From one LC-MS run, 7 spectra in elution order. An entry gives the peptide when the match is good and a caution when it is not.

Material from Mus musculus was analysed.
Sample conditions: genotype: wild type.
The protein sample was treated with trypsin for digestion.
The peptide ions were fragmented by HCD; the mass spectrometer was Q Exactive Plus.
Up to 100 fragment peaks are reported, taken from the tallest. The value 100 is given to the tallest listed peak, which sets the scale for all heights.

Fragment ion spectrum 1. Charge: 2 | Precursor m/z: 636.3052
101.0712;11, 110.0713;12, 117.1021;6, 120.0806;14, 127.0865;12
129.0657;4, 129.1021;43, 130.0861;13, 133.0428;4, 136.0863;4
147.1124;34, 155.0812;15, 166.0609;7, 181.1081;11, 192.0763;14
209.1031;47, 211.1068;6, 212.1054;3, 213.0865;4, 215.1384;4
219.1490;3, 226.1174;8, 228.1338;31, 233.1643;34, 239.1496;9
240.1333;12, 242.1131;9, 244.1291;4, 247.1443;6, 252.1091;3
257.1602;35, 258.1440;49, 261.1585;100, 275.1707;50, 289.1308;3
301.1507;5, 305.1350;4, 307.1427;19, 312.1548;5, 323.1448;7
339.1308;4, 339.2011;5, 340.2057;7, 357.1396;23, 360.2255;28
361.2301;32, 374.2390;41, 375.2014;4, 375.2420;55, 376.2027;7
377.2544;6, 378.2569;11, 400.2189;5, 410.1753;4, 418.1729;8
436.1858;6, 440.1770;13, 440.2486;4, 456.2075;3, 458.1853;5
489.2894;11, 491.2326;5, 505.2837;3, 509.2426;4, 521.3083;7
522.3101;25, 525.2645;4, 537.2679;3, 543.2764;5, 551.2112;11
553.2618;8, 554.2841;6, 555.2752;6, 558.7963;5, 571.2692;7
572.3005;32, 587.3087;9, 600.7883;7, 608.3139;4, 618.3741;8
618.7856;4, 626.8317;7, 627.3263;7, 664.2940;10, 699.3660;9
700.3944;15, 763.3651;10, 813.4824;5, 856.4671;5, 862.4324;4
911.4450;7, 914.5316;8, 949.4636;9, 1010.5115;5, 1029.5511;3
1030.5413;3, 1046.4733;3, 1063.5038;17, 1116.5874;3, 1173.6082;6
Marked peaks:
147.11 → y1
307.14 → y2
436.19 → y3
551.21 → y4
664.29 → y5
763.37 → y6
862.43 → y7
949.46 → y8
1063.50 → y9
600.79 → y10++
209.10 → b2
323.14 → b3
410.18 → b4
509.24 → b5
608.31 → b6
129.10 → y1-H2O
130.09 → y1-NH3
289.13 → y2-H2O
418.17 → y3-H2O
1046.47 → y9-NH3
305.14 → b3-H2O
491.23 → b5-H2O
181.11 → a2
301.15 → internal-NSV
400.22 → internal-NSVV
110.07 → imm(H)
133.04 → imm(C(cam))
Suggested sequence: AHNSVVIDEC[Carbamidomethyl]K (confidence 99%)

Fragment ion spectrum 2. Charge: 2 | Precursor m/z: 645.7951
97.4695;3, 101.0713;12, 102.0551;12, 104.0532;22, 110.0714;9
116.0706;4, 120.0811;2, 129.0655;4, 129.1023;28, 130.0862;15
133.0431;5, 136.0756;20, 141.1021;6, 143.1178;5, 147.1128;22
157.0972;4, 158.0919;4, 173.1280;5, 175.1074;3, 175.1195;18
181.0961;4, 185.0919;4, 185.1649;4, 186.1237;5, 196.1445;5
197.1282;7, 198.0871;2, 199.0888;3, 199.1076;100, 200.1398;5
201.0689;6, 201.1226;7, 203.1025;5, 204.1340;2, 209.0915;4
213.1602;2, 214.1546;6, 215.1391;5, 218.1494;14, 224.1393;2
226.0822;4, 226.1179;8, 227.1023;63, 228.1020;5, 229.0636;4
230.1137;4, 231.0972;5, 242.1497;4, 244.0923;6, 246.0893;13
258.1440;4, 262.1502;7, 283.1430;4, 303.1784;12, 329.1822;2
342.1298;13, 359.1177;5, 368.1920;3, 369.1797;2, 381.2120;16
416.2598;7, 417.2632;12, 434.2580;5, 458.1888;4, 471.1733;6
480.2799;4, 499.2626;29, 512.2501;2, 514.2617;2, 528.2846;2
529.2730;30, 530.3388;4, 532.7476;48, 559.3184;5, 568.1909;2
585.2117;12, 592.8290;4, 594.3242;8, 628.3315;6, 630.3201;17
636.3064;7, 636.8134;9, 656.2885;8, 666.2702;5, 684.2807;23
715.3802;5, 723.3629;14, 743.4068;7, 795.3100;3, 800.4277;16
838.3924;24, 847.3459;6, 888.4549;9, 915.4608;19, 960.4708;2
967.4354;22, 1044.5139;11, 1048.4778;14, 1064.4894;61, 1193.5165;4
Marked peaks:
147.11 → y1
218.15 → y2
381.21 → y3
480.28 → y4
594.32 → y5
723.36 → y6
838.39 → y7
967.44 → y8
1064.49 → y9
532.75 → y9++
227.10 → b2
129.10 → y1-H2O
130.09 → y1-NH3
200.14 → y2-H2O
201.12 → y2-NH3
209.09 → b2-H2O
199.11 → a2
226.08 → internal-EN-H2O
244.09 → internal-EN
342.13 → internal-PED
359.12 → internal-DEN
458.19 → internal-DENV
471.17 → internal-EPED
585.21 → internal-PEDEN
684.28 → internal-PEDENV
102.06 → imm(E)
136.08 → imm(Y)
Suggested sequence: PEPEDENVYAK (confidence 99%)
Taxon: Mus musculus

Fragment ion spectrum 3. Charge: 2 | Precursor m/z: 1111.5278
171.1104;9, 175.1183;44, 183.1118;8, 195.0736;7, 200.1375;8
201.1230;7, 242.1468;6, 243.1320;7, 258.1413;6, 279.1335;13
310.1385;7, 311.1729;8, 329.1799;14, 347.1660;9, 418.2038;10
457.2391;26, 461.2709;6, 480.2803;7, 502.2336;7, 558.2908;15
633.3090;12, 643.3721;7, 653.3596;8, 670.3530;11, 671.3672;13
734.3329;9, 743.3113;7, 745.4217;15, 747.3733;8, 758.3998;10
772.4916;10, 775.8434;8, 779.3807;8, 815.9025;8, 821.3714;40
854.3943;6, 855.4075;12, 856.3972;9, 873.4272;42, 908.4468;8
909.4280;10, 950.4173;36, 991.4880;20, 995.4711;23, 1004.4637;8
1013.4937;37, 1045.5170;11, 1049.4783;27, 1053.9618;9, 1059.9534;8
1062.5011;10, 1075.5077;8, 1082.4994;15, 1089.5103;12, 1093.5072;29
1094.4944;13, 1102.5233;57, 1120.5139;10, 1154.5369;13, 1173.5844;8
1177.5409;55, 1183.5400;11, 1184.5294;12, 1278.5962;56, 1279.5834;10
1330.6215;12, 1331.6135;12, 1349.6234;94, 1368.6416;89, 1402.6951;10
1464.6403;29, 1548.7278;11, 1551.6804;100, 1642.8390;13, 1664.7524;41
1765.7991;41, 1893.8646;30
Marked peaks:
175.12 → y1
347.17 → y3
418.20 → y4
734.33 → y7
821.37 → y8
950.42 → y9
1049.48 → y10
1120.51 → y11
1177.54 → y12
1278.60 → y13
1349.62 → y14
1464.64 → y15
1551.68 → y16
1664.75 → y17
1765.80 → y18
1893.86 → y20
200.14 → b2
329.18 → b3
457.24 → b5
558.29 → b6
671.37 → b7
758.40 → b8
873.43 → b9
1045.52 → b11
1102.52 → b12
1173.58 → b13
1331.61 → y14-H2O
183.11 → b2-NH3
311.17 → b3-H2O
653.36 → b7-H2O
855.41 → b9-H2O
856.40 → b9-NH3
643.37 → a7
171.11 → internal-AV
201.12 → internal-LS
Suggested sequence: KAEGATLSN[Deamidated]ATGAVESTSQAGDR (confidence 99%)
Taxon: Mus musculus

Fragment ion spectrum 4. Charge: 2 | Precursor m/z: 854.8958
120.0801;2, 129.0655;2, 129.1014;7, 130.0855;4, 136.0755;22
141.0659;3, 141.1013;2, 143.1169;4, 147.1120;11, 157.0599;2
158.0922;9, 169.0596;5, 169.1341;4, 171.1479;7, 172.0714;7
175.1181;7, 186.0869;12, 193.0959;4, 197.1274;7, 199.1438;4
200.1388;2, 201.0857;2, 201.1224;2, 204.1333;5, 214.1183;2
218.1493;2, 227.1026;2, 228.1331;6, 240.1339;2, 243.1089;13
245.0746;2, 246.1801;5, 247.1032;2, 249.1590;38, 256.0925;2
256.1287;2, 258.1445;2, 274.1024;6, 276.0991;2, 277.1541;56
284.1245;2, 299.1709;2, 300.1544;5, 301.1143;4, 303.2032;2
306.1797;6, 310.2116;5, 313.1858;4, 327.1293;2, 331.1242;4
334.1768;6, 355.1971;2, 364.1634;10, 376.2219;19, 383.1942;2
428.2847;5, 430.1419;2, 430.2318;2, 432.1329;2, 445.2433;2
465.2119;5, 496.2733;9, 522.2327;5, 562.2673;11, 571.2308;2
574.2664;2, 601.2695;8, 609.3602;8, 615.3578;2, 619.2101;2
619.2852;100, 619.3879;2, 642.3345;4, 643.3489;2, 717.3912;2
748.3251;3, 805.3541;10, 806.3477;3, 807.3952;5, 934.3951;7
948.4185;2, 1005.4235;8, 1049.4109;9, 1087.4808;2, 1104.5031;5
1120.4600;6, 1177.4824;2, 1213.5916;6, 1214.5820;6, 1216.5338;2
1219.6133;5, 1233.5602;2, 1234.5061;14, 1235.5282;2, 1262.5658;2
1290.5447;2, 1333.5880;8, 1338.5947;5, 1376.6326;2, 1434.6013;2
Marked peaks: nothing assigned
Suggested sequence: no reliable match

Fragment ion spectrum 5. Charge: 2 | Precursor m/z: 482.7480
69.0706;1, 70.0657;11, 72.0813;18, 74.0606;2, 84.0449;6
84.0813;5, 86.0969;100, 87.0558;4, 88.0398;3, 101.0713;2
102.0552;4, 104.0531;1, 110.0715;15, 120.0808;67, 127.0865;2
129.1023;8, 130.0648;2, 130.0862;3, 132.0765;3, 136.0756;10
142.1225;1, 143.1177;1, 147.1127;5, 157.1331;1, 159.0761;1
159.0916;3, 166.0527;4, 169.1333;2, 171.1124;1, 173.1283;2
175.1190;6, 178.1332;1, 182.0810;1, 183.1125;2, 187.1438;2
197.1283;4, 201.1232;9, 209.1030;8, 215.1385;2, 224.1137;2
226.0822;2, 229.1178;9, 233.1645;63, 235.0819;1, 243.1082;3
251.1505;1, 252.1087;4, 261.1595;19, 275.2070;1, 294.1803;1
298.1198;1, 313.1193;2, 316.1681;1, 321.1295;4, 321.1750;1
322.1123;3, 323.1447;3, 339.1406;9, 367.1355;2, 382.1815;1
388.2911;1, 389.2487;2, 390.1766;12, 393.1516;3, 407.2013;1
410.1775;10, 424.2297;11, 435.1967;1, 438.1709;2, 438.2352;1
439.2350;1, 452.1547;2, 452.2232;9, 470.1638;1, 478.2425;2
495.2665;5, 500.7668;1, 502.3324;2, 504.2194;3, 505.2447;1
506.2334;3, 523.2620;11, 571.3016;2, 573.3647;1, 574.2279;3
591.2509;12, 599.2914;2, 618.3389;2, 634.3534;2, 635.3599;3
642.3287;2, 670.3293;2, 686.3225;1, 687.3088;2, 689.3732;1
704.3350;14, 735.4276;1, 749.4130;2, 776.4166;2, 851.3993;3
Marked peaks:
182.08 → y1
390.18 → y3
504.22 → y4
591.25 → y5
704.34 → y6
851.40 → y7
261.16 → b2
574.23 → y5-NH3
686.32 → y6-H2O
687.31 → y6-NH3
233.16 → a2
173.13 → internal-IS-CO
183.11 → internal-IS-H2O
201.12 → internal-IS
209.10 → internal-HA
224.11 → internal-NH-CO
252.11 → internal-NH
321.13 → internal-SNH-H2O
323.14 → internal-NHA
339.14 → internal-SNH
410.18 → internal-SNHA
452.22 → internal-ISNH
86.10 → imm(L/I)
87.06 → imm(N)
110.07 → imm(H)
120.08 → imm(F)
136.08 → imm(Y)
Suggested sequence: LFISNHAY (confidence 90%)

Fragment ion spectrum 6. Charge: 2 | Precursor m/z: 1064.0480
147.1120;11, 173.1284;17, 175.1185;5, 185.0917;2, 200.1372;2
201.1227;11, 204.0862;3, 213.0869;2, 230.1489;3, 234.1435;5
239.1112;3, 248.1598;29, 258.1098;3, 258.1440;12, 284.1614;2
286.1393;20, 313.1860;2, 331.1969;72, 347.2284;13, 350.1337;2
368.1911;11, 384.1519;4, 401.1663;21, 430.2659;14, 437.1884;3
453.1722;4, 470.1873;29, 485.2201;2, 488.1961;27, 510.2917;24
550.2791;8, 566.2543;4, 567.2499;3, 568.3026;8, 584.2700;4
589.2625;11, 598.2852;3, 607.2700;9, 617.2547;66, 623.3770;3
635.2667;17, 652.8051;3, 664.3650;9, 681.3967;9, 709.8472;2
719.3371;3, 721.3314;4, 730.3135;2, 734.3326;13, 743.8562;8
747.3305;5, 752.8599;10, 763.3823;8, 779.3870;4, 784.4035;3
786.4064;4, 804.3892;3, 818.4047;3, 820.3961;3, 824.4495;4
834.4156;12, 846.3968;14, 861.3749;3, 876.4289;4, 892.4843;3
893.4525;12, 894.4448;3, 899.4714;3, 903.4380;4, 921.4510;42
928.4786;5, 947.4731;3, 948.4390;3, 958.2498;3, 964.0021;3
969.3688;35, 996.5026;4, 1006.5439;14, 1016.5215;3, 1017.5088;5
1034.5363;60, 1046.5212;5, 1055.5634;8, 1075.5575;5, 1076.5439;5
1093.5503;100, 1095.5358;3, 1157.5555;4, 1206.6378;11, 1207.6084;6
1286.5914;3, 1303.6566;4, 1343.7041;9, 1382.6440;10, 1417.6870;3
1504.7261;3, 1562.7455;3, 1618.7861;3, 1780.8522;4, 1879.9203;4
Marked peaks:
147.11 → y1
248.16 → y2
347.23 → y3
510.29 → y4
623.38 → y5
824.45 → y7
996.50 → y9
1093.55 → y10
1206.64 → y11
1343.70 → y12
928.48 → y18++
964.00 → y19++
201.12 → b2
784.40 → b9
921.45 → b10
1034.54 → b11
1303.66 → b14
1417.69 → b15
1504.73 → b16
752.86 → b16++
1780.85 → b18
1879.92 → b19
230.15 → y2-H2O
1075.56 → y10-H2O
1076.54 → y10-NH3
368.19 → b5-H2O
903.44 → b10-H2O
1016.52 → b11-H2O
1017.51 → b11-NH3
1286.59 → b14-NH3
743.86 → b16-H2O++
173.13 → a2
893.45 → a10
1006.54 → a11
384.15 → internal-PGDN
437.19 → internal-GNQH
584.27 → internal-PGDNSI
Suggested sequence: SIAGGVGNQHIPGDNSIYVTK (confidence 99%)

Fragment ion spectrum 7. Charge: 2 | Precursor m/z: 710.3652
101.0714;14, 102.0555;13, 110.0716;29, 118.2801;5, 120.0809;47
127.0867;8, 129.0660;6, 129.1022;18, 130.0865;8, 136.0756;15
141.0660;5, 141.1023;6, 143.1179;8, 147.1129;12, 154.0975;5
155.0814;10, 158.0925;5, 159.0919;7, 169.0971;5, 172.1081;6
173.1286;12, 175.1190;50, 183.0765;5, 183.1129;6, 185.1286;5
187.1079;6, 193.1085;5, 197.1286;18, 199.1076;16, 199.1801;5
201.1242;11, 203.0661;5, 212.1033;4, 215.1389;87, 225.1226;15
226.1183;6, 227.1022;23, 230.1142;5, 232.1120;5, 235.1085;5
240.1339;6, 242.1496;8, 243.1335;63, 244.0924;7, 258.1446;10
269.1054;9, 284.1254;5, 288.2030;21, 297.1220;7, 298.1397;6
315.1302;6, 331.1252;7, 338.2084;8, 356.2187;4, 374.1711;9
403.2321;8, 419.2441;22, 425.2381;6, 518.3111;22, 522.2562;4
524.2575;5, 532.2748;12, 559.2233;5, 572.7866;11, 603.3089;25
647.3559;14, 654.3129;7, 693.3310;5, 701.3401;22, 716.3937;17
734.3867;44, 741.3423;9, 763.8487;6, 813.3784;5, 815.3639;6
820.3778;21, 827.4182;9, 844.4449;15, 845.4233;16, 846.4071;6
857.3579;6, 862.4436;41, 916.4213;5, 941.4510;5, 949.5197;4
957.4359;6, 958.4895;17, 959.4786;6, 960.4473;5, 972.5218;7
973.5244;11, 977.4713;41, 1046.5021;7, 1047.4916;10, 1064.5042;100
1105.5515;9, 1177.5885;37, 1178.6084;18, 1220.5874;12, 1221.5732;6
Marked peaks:
175.12 → y1
288.20 → y2
419.24 → y3
518.31 → y4
647.36 → y5
734.39 → y6
862.44 → y7
977.47 → y8
1064.50 → y9
1177.59 → y10
243.13 → b2
356.22 → b3
158.09 → y1-NH3
845.42 → y7-NH3
960.45 → y8-NH3
1046.50 → y9-H2O
225.12 → b2-H2O
338.21 → b3-H2O
425.24 → b4-H2O
102.06 → a1
215.14 → a2
173.13 → internal-LS-CO
183.11 → internal-LS-H2O
201.12 → internal-LS
203.07 → internal-SN[Deamidated]
244.09 → internal-N[Deamidated]Q
331.13 → internal-SN[Deamidated]Q
101.07 → imm(Q)
Suggested sequence: ELLSN[Deamidated]QSEVMLR (confidence 99%)
Taxon: Mus musculus